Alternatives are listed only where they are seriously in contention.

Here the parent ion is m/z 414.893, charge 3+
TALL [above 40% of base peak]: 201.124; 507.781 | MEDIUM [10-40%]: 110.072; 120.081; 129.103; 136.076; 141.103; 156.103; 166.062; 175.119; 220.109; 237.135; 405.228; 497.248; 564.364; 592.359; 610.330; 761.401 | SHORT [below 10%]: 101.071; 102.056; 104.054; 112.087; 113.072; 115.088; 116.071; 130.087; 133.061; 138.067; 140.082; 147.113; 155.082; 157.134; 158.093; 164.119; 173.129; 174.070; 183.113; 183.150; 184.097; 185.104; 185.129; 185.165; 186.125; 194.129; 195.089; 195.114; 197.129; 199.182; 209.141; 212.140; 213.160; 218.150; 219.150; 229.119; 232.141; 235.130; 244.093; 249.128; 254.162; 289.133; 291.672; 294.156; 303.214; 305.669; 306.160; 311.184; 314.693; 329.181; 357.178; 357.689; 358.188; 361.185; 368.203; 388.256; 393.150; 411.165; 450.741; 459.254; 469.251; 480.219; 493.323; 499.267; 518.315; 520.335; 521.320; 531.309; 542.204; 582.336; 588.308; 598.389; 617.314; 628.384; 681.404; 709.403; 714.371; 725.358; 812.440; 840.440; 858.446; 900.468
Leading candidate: DIPRNELVMR (confidence 99%)
Chemical formula: C52H91N17O16S; Theoretical neutral mass: 1241.6550 Da; Backbone bonds with an ion: 7 of 9; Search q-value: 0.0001; Protein match: Glucose-6-phosphate 1-dehydrogenase (NCU09111, Q7RV86); Protein positions: 366-375; Stretches of unproven order: D1-I2, N5-E6
Marked peaks: 175.119: y1+; 306.160: y2+; 405.228: y3+; 518.315: y4+; 761.401: y6+; 459.254: y7++; 507.781: y8++; 229.119: b2+; 725.358: b6+; 158.093: y1-NH3+; 289.133: y2-NH3+; 900.468: y7-NH3+; 450.741: y7-NH3++; 499.267: y8-NH3++; 201.124: a2+; 185.165: int LV-CO; 213.160: int LV; 244.093: int NE; 254.162: int PR; 357.178: int NEL; 368.203: int PRN; 497.248: int PRNE; 610.330: int PRNEL; 709.403: int PRNELV; 102.056: E immonium; 104.054: M immonium; 112.087: R-NH3 immonium

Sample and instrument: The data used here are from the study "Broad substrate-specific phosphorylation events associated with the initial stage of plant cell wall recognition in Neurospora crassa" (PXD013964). Biological source: Neurospora crassa. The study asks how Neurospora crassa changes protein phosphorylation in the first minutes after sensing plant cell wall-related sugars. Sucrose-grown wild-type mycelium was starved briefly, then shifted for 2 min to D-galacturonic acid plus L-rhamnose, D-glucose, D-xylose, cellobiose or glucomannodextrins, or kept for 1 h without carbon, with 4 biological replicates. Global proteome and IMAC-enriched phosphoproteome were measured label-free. Sample details: strain: FGSC 2489; genotype: wild type; medium: Vogel's salts, pre-grown on 2% sucrose; treatment: D-xylose; dose: 2 mM; time: 2 minute. The protease used was trypsin. Recorded on Q Exactive.